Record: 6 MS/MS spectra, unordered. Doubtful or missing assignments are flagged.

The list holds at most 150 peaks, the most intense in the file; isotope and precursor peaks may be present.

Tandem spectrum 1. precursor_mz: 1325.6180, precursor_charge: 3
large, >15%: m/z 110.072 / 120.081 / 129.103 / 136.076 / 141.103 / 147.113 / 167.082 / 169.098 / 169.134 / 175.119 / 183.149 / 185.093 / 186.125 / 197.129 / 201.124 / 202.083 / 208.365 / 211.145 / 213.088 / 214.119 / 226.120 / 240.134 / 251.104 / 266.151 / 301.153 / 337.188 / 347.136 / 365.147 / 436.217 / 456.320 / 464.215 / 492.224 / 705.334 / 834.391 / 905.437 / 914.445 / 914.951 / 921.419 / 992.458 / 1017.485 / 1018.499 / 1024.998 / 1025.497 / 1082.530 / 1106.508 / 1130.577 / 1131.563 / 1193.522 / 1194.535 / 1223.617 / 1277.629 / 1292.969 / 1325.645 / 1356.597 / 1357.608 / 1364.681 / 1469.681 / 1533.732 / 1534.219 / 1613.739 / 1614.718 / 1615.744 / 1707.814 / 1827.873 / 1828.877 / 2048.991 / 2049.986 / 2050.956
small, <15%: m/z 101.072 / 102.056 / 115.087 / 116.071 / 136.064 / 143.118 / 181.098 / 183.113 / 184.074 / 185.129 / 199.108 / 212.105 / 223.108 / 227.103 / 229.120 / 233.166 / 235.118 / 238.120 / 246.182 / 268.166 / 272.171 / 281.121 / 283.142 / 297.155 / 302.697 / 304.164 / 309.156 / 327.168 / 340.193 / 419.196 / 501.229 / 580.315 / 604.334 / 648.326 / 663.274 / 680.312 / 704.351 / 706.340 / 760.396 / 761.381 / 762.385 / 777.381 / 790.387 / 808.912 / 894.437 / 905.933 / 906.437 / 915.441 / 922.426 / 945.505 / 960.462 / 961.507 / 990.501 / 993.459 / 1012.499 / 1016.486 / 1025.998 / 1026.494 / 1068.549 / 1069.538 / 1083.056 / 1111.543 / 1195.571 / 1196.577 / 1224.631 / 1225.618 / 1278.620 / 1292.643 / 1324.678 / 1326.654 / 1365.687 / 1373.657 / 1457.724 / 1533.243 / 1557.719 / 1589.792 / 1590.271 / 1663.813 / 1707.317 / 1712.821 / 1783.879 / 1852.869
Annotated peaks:
175.119: y1
304.164: y2
492.224: y4
648.326: y6
705.334: y7
834.391: y8
921.419: y9
992.458: y10
1106.508: y11
1193.522: y12
1356.597: y13
1469.681: y14
1613.739: y16
251.104: b2
365.147: b3
464.215: b4
1223.617: b11
1457.724: b13
1712.821: b16
1827.873: b17
914.445: b17^2+
1012.499: b19^2+
1852.869: y19-H3PO4
2048.991: y21-H3PO4
1024.998: y21-H3PO4^2+
1533.243: y31-H3PO4^2+
1589.792: y32-H3PO4^2+
347.136: b3-H2O
680.312: b6-H2O
905.437: b17-H2O^2+
1082.530: b21-H3PO4^2+
223.108: a2
436.217: a4
1292.643: precursor-H3PO4^3+
169.134: internal-PV-CO
181.098: internal-TP-H2O
183.113: internal-SL-H2O
184.074: internal-SN-H2O
185.093: internal-PD-CO
186.125: internal-NV-CO
197.129: internal-PV
199.108: internal-TP
201.124: internal-SL
202.083: internal-SN
213.088: internal-PD
214.119: internal-NV
235.118: internal-PH
283.142: internal-SNV-H2O
301.153: internal-SNV
101.072: immonium Q
102.056: immonium E
110.072: immonium H
120.081: immonium F
136.076: immonium Y
706.340: y7 M+1
905.933: b17-H2O^2+ M+1
906.437: b17-H2O^2+ M+2
914.951: b17^2+ M+1
922.426: y9 M+1
993.459: y10 M+1
1025.497: y21-H3PO4^2+ M+1
1025.998: y21-H3PO4^2+ M+2
1026.494: y21-H3PO4^2+ M+3
1194.535: y12 M+1
1224.631: b11 M+1
1292.969: precursor-H3PO4^3+ M+1
1357.608: y13 M+1
1533.732: y31-H3PO4^2+ M+1
1828.877: b17 M+1
2049.986: y21-H3PO4 M+1
Best hit: YSNVSFIGAQRPHGTPDPVS[+79.9663]AVGSLYSNASEGGVGMER isolated at M+1
Estimated probability: 95%
Also possible: none
Bond coverage: 21 of 37 | Protein's organism: Neurospora crassa

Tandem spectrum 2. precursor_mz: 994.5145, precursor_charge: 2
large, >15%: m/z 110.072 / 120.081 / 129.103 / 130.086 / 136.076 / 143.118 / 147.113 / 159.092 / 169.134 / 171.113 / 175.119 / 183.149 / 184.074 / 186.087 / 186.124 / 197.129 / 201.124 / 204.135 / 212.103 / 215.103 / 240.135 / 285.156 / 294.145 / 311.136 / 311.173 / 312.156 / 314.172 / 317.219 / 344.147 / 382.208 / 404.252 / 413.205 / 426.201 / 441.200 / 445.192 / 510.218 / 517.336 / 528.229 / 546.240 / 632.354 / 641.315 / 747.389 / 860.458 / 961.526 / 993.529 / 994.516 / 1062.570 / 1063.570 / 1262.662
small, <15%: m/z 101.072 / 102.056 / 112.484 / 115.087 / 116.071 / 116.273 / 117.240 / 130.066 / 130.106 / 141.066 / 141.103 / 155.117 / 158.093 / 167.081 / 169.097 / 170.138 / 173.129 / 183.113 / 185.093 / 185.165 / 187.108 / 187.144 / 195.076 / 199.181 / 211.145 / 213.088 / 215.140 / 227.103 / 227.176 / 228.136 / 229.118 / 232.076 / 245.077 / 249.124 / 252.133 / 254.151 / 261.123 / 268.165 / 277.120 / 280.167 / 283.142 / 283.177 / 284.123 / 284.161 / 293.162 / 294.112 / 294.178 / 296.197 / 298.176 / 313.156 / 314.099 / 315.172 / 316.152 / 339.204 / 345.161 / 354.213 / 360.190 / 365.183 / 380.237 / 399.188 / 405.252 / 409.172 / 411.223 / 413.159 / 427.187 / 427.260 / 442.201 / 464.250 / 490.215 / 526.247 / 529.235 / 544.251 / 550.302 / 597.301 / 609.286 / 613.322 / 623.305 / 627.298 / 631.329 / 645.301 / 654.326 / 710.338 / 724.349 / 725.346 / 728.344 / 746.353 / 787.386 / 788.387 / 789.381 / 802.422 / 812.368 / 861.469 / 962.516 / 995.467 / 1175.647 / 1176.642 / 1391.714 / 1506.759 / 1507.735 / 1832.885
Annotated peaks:
147.113: y1
204.135: y2
317.219: y3
404.252: y4
517.336: y5
632.354: y6
747.389: y7
961.526: y9
1062.570: y10
1175.647: y11
1391.714: y13
1506.759: y14
171.113: b2
285.156: b3
382.208: b4
812.368: b8
129.103: y1-H2O
130.086: y1-NH3
186.124: y2-H2O
187.108: y2-NH3
365.183: b4-NH3
464.250: b5-NH3
143.118: a2
354.213: a4
283.142: internal-ANP
311.173: internal-NPV
312.156: internal-PVD
316.152: internal-DIS
344.147: internal-VDE
426.201: internal-NPVD
441.200: internal-PVDE
445.192: internal-DESI
528.229: internal-PVDES
641.315: internal-PVDESI
102.056: immonium E
130.106: y1-H2O M+1
313.156: internal-PVD M+1
405.252: y4 M+1
442.201: internal-PVDE M+1
529.235: internal-PVDES M+1
1063.570: y10 M+1
1176.642: y11 M+1
Best hit: VANPVDESITTLDDISIGK isolated at M+1
Estimated probability: 99%
Also possible: none
Bond coverage: 15 of 18 | Protein's organism: Neurospora crassa

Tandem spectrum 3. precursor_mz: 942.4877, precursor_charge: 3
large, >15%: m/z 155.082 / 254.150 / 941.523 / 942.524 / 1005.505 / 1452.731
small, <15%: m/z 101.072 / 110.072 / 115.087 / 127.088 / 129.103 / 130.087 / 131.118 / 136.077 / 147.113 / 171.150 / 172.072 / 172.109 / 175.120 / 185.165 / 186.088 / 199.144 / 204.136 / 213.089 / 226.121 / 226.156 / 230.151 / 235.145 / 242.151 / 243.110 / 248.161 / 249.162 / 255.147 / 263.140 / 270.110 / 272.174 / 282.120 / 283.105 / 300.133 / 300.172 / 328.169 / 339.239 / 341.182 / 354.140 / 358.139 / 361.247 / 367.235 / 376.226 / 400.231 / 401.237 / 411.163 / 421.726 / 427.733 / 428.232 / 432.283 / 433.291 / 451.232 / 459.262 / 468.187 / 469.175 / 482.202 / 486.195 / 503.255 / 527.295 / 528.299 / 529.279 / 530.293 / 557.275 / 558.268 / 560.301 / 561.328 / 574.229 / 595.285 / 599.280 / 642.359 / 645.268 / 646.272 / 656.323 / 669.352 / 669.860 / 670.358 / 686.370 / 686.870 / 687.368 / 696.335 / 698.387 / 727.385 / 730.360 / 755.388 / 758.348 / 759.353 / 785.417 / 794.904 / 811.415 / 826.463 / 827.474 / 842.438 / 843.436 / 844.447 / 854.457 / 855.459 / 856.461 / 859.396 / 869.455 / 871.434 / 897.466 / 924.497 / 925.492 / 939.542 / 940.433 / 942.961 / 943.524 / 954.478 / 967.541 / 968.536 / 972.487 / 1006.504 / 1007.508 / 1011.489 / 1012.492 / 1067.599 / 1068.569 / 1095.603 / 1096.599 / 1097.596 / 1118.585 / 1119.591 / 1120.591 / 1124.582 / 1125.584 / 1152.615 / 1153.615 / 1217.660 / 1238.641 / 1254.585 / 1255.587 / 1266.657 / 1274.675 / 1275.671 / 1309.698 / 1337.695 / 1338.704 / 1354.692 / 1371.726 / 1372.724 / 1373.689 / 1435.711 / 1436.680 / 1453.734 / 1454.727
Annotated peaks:
147.113: y1
248.161: y2
361.247: y3
432.283: y4
561.328: y5
698.387: y6
785.417: y7
842.438: y8
421.726: y8^2+
1005.505: y9
503.255: y9^2+
1118.585: y10
1217.660: y11
1274.675: y12
1371.726: y13
686.370: y13^2+
199.144: b2
527.295: b5
755.388: b7
854.457: b8
427.733: b8^2+
967.541: b9
1095.603: b10
1152.615: b11
1266.657: b12
1337.695: b13
669.352: b13^2+
1452.731: b14
129.103: y1-H2O
130.087: y1-NH3
230.151: y2-H2O
341.182: y6-NH3^2+
1354.692: y13-NH3
255.147: b5-H2O^2+
1435.711: b14-NH3
794.904: b16-H2O^2+
171.150: a2
826.463: a8
939.542: a9
1067.599: a10
127.088: internal-PG-CO
155.082: internal-PG
172.072: internal-GN
186.088: internal-QG
213.089: internal-DP
242.151: internal-LQ
243.110: internal-GNA
254.150: internal-PGV
270.110: internal-DPG
282.120: internal-GSH
300.133: internal-QGN
328.169: internal-PMV
354.140: internal-SHE
358.139: internal-GNAD
367.235: internal-PGVL
376.226: internal-VLY
411.163: internal-GSHE
451.232: internal-HEAI
101.072: immonium Q
110.072: immonium H
136.077: immonium Y
249.162: y2 M+1
428.232: b8^2+ M+1
528.299: b5 M+1
669.860: b13^2+ M+1
670.358: b13^2+ M+2
686.870: y13^2+ M+1
687.368: y13^2+ M+2
843.436: y8 M+1
844.447: y8 M+2
855.459: b8 M+1
856.461: b8 M+2
968.536: b9 M+1
1006.504: y9 M+1
1007.508: y9 M+2
1096.599: b10 M+1
1097.596: b10 M+2
1119.591: y10 M+1
1120.591: y10 M+2
1153.615: b11 M+1
1275.671: y12 M+1
1338.704: b13 M+1
1372.724: y13 M+1
1453.734: b14 M+1
1454.727: b14 M+2
Best hit: VVGDRPMVLQGNADPGVLYGSHEAITK isolated at M+2
Estimated probability: 99%
Also possible: none
Bond coverage: 22 of 26 | Protein's organism: Neurospora crassa

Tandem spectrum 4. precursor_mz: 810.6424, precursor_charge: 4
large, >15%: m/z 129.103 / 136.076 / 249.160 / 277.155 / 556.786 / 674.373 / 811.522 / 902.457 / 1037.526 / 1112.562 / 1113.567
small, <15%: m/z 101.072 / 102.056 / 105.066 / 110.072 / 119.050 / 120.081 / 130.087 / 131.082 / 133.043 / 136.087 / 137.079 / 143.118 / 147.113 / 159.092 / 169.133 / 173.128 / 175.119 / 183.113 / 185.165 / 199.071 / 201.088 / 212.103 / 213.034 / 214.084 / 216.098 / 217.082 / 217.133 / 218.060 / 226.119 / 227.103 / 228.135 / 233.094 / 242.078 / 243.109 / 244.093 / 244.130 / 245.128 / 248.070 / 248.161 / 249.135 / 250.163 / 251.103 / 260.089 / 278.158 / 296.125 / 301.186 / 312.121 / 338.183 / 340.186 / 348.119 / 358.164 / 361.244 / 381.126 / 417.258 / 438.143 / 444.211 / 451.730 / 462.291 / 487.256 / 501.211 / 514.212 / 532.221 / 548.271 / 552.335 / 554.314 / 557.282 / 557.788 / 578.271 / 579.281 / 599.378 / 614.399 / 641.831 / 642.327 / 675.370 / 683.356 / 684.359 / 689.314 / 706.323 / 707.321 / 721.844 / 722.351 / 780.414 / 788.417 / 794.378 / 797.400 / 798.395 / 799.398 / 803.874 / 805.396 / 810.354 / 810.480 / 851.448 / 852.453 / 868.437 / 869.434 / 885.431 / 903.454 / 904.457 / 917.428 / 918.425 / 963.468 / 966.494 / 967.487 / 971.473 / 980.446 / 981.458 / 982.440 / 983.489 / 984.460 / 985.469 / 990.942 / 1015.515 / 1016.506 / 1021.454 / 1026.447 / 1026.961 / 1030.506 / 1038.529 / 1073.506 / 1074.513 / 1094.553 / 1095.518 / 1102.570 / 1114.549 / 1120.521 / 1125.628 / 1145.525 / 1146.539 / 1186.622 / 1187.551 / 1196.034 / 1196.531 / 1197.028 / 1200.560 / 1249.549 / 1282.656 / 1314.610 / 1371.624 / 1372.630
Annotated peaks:
147.113: y1
417.258: y3
554.314: y4
683.356: y5
797.400: y6
868.437: y7
1015.515: y8
1112.562: y9
556.786: y9^2+
1282.656: y11
641.831: y11^2+
721.844: y12^2+
990.942: y16^2+
1026.447: y17^2+
1196.034: y20^2+
277.155: b2
129.103: y1-H2O
130.087: y1-NH3
1094.553: y9-H2O
1095.518: y9-NH3
548.271: y9-NH3^2+
794.378: y13-H2O^2+
982.440: y16-NH3^2+
1187.551: y20-NH3^2+
487.256: b4-NH3
249.160: a2
199.071: internal-TD-H2O
216.098: internal-NT
217.082: internal-TD
217.133: internal-PF-CO
218.060: internal-C[+57.0215]G
227.103: internal-PE
228.135: internal-IN
244.093: internal-NE
244.130: internal-DK
245.128: internal-PF
340.186: internal-PEI
438.143: internal-C[+57.0215]NY
444.211: internal-INTD
102.056: immonium E
110.072: immonium H
120.081: immonium F
133.043: immonium C(cam)
136.076: immonium Y
137.079: immonium Y M+1
250.163: a2 M+1
278.158: b2 M+1
642.327: y11^2+ M+1
684.359: y5 M+1
722.351: y12^2+ M+1
869.434: y7 M+1
1113.567: y9 M+1
1196.531: y20^2+ M+1
1197.028: y20^2+ M+2
Best hit: IYINTDKPEIATC[+57.0215]NYC[+57.0215]GLPFANEHNRK isolated at M+1
Estimated probability: 90%
Also possible: IYIN[+0.9840]TDKPEIATC[+57.0215]NYC[+57.0215]GLPFANEHNRK, 5%
The extra dalton could be deamidation or an isotope peak.
Bond coverage: 14 of 26 | Protein's organism: Neurospora crassa

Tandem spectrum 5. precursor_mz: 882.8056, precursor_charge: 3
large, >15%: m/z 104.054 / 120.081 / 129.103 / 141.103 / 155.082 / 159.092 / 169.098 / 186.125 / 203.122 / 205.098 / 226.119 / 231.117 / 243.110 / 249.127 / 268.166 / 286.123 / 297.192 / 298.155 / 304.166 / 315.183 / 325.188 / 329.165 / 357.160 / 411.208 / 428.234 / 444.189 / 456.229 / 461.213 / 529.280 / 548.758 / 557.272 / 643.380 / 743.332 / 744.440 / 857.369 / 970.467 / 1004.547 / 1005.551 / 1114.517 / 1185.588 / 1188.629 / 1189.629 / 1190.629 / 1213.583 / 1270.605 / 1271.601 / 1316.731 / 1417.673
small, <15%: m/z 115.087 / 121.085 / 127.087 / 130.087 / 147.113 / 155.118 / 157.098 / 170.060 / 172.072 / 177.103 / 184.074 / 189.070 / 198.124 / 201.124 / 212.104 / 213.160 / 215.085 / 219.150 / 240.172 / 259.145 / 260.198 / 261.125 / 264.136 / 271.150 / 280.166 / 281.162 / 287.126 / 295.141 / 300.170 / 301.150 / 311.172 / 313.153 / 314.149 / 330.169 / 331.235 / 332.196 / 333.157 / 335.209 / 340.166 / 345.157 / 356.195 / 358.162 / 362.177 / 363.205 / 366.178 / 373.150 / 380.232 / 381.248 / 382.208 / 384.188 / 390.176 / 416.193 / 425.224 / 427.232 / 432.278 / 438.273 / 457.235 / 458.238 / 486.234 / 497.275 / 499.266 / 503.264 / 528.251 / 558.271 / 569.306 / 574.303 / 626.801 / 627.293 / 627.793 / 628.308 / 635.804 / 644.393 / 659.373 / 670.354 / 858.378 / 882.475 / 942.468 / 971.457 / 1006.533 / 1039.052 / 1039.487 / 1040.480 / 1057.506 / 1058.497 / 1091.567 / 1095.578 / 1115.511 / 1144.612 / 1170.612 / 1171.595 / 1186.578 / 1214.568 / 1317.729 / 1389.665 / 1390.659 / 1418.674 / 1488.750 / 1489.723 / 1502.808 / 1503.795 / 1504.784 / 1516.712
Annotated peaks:
147.113: y1
260.198: y2
331.235: y3
432.278: y4
643.380: y6
1004.547: y9
1091.567: y10
1188.629: y11
1316.731: y12
1502.808: y13
1039.052: y19^2+
1095.578: y20^2+
189.070: b2
286.123: b3
357.160: b4
456.229: b5
569.306: b6
129.103: y1-H2O
130.087: y1-NH3
1170.612: y11-H2O
1171.595: y11-NH3
329.165: a4
428.234: a5
226.119: internal-GPA
268.166: internal-PAV
295.141: internal-TPN-H2O
313.153: internal-TPN
325.188: internal-GPAV
332.196: internal-AFI
381.248: internal-PAVL
384.188: internal-PNTA
497.275: internal-PNTAL
499.266: internal-WKPS
104.054: immonium M
120.081: immonium F
159.092: immonium W
121.085: immonium F M+1
287.126: b3 M+1
330.169: a4 M+1
358.162: b4 M+1
457.235: b5 M+1
1005.551: y9 M+1
1189.629: y11 M+1
1190.629: y11 M+2
1317.729: y12 M+1
Best hit: MGPAVLAGN[+0.9840]AFIWKPSPYTPNTALK isolated at M+1
Estimated probability: 55%
Also possible: MGPAVLAGNAFIWKPSPYTPNTALK isolated at M+2, 30%
The extra dalton could be deamidation or an isotope peak.
Protein's organism: Neurospora crassa

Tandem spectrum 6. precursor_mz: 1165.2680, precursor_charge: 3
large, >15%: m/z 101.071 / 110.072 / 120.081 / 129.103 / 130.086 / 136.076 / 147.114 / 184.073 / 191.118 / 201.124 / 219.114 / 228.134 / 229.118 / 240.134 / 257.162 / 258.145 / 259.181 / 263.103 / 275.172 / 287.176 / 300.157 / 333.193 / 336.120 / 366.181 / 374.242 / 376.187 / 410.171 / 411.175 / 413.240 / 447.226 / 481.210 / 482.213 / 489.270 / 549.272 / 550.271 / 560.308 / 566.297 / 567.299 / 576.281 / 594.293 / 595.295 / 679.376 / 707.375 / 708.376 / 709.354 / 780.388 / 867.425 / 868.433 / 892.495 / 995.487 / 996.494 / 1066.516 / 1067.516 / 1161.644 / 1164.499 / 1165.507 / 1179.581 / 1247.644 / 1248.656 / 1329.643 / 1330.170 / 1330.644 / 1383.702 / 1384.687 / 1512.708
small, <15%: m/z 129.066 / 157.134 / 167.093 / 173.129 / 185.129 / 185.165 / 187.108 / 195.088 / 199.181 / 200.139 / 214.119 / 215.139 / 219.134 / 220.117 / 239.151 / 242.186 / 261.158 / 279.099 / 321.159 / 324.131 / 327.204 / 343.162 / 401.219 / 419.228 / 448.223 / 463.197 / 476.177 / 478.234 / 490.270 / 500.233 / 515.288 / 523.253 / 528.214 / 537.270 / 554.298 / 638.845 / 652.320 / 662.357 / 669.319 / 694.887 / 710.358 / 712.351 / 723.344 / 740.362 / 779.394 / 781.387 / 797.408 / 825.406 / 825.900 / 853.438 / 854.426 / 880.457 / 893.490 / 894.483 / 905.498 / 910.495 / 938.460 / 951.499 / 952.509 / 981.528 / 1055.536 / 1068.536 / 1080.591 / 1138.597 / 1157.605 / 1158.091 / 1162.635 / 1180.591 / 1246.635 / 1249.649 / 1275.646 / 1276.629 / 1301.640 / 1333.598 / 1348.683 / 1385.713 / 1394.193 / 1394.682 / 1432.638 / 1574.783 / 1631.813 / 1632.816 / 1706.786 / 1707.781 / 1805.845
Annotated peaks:
147.114: y1
275.172: y2
374.242: y3
489.270: y4
652.320: y5
709.354: y6
780.388: y7
867.425: y8
938.460: y9
995.487: y10
1066.516: y11
1179.581: y12
1383.702: y14
1512.708: y15
825.406: y16^2+
1706.786: y17
1329.643: y27^2+
219.114: b2
366.181: b3
481.210: b4
594.293: b5
707.375: b6
892.495: b8
1161.644: b11
694.887: b13^2+
1055.536: b20^2+
1157.605: b22^2+
129.103: y1-H2O
130.086: y1-NH3
257.162: y2-H2O
258.145: y2-NH3
1631.813: y16-H2O
1158.091: y23-NH3^2+
1384.687: y28-H2O^2+
463.197: b4-H2O
576.281: b5-H2O
779.394: b15-NH3^2+
1348.683: b27-NH3^2+
191.118: a2
566.297: a5
129.066: internal-AG
157.134: internal-AI-CO
167.093: internal-GH-CO
185.129: internal-AI
195.088: internal-GH
200.139: internal-NI-CO
201.124: internal-DL-CO
228.134: internal-NI
229.118: internal-DL
242.186: internal-LK
261.158: internal-FL
263.103: internal-FD
279.099: internal-YD
300.157: internal-IDA
324.131: internal-GHE
336.120: internal-GYD
343.162: internal-NID
376.187: internal-FDL
410.171: internal-FFD
413.240: internal-IDAI
447.226: internal-EGFL
523.253: internal-FFDL
101.071: immonium Q
110.072: immonium H
120.081: immonium F
136.076: immonium Y
220.117: b2 M+1
411.175: internal-FFD M+1
482.213: b4 M+1
490.270: y4 M+1
567.299: a5 M+1
595.295: b5 M+1
708.376: b6 M+1
710.358: y6 M+1
781.387: y7 M+1
868.433: y8 M+1
996.494: y10 M+1
1067.516: y11 M+1
1180.591: y12 M+1
1632.816: y16-H2O M+1
1707.781: y17 M+1
Best hit: AFFDLLKGPTANIDAIVGHEGFLAGASAGYDVQK isolated at M+1
Estimated probability: 75%
Also possible: AFFDLLKGPTAN[+0.9840]IDAIVGHEGFLAGASAGYDVQK, 25%
The extra dalton could be deamidation or an isotope peak.
Protein's organism: Neurospora crassa

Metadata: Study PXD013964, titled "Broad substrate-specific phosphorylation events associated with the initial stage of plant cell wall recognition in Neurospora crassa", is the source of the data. The sample under study is from Neurospora crassa. The proteins underwent trypsin digestion. Instrument for these spectra: Q Exactive.